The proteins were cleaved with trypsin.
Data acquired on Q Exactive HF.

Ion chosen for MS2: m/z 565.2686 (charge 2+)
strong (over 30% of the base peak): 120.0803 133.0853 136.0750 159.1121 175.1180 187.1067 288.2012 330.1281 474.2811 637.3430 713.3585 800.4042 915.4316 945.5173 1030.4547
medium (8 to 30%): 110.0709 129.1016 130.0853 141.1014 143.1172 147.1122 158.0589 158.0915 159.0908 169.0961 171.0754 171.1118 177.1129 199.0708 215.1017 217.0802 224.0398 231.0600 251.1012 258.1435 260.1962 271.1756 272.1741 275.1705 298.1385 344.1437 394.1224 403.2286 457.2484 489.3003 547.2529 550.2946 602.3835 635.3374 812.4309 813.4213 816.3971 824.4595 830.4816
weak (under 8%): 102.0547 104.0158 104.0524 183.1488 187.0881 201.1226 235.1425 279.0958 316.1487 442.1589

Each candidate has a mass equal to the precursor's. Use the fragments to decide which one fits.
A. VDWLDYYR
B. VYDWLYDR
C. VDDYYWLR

Select C (VDDYYWLR). Matched b and y ions: 4 for A, 2 for B and 9 for C.

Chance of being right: 0.99
Assigned peaks: {"y6+": 915.4316, "y7+": 1030.4547, "y1+": 175.1180, "y2+": 288.2012, "a2+": 187.1067, "y5+": 800.4042, "y4+": 637.3430, "imm Y": 136.0750, "y3+": 474.2811, "b3+": 330.1281, "b2+": 215.1017, "int(DY-CO)": 251.1012, "y2-NH3+": 271.1756, "y1-NH3+": 158.0915, "imm W": 159.0908, "int(DDY)": 394.1224, "int(DD)": 231.0600, "int(DYY)": 442.1589, "int(DY)": 279.0958}